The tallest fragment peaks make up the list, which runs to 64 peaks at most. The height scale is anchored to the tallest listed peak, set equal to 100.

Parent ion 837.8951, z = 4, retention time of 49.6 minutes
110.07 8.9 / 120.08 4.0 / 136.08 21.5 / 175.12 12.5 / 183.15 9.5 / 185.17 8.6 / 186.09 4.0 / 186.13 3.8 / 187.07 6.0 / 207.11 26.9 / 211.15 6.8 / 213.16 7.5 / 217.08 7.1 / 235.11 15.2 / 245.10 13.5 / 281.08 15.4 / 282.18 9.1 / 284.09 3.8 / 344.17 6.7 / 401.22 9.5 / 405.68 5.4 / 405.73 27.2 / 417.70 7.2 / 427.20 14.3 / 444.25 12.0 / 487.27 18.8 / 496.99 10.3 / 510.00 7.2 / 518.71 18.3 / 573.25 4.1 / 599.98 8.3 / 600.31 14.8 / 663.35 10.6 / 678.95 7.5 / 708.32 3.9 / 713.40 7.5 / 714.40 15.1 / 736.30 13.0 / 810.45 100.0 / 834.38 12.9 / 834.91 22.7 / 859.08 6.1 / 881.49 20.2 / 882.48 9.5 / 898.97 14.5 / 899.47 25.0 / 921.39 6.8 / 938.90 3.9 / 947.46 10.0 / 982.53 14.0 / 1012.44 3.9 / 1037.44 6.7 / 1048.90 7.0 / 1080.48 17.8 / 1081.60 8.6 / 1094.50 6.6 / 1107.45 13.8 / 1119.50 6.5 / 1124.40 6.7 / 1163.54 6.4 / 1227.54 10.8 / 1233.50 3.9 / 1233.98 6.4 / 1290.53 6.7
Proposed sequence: AYEDTADDGGELADERPAFPM[Oxidation]VTAPLAQPER, highly likely
Modified residues: oxidation on M21
Chemical formula: C143H218N38O53S
Taxon: Homo sapiens
Neutral mass: 3347.551 Da
Stretches of unproven order: A1-Y2, E3-E11, L12-E15, R16-A18, P20-M21, A27-Q28, P29-E30
Matched peaks: F immonium (120.08); Y immonium (136.08); y1 (175.12); int. PL-CO (183.15); int. AD (187.07); a2 (207.11); int. PL (211.15); int. DT (217.08); b2 (235.11); int. PM[Oxidation] (245.10); int. APL (282.18); int. PM[Oxidation]V (344.17); y3 (401.22); y7++ (405.73); y5 (600.31); y12++ (663.35); y6 (713.40); y7 (810.45); y8 (881.49); y16++ (898.97); y16++ iso1 (899.47); b18++ (938.90); y9 (982.53); b19++ (1012.44); y10 (1081.60); b11 (1124.40); b13-H2O (1290.53)

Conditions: The sample comes from Homo sapiens. Peptides were generated by digestion with trypsin. For these spectra the fragmentation method was HCD.